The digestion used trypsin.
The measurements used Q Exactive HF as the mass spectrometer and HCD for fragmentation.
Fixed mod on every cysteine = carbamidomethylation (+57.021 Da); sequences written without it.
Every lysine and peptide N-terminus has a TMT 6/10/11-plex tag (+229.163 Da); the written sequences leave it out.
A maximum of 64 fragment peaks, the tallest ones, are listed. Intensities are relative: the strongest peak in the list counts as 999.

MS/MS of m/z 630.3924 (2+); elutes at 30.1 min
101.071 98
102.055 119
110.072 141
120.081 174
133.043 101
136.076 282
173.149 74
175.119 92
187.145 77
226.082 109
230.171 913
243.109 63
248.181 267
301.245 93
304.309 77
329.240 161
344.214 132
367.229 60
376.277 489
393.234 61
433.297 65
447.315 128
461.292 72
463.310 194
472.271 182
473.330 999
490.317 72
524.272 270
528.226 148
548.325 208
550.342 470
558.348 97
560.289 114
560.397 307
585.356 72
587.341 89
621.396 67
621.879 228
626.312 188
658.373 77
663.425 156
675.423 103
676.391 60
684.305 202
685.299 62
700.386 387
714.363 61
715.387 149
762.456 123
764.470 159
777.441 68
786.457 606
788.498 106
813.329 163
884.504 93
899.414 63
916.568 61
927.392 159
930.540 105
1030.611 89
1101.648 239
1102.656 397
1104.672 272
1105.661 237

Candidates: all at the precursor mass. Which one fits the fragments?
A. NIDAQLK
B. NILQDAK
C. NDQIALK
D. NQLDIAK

NQLDIAK (D). Matched ions (b and y): 4 for A, 5 for B, 6 for C and 11 for D.

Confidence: very strong
Explained peaks:
imm(Q) 101.071
whole tag 230.171
b1 344.214
y1 376.277
y2 447.315
b2 472.271
y3 560.397
b3 585.356
precursor-NH3^2 621.879
y4 675.423
b4 700.386
y5 788.498
b6 884.504
y6 916.568
Probably mixed in: YMCENQATISSK (3+), giving y2 463.310, b2 524.272, y3 550.342, y4 663.425, b3 684.305, y5 764.470, b5 927.392